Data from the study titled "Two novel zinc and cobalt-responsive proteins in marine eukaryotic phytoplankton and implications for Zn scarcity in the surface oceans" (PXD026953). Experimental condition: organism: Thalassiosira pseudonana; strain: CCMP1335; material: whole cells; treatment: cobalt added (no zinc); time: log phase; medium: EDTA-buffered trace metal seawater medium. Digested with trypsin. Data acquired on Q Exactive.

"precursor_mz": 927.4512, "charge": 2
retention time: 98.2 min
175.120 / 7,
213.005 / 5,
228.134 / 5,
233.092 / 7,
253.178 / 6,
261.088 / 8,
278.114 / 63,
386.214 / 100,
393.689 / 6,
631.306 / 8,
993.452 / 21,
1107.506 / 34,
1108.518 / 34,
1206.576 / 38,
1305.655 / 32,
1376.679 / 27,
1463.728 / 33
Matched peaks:
- y1 +R, 175.120
- y3 +PN, 386.214
- y9, 1107.506
- y10 +V, 1206.576
- y11 +V, 1305.655
- y12 +A, 1376.679
- b2 +YN, 278.114
- b2-NH3, 261.088
- b6-NH3, 631.306
- internal-NI, 228.134
- y9 M+1, 1108.518
Peptide: YNISAVVNSIEYDPNR - very strong
Monoisotopic mass: 1852.8955 Da | Bond coverage: 7 of 15 | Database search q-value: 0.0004 | Neutral mass: 1852.888 Da | Residues the ladder does not order: Y1-N2, I3-S4, N8-D13, P14-N15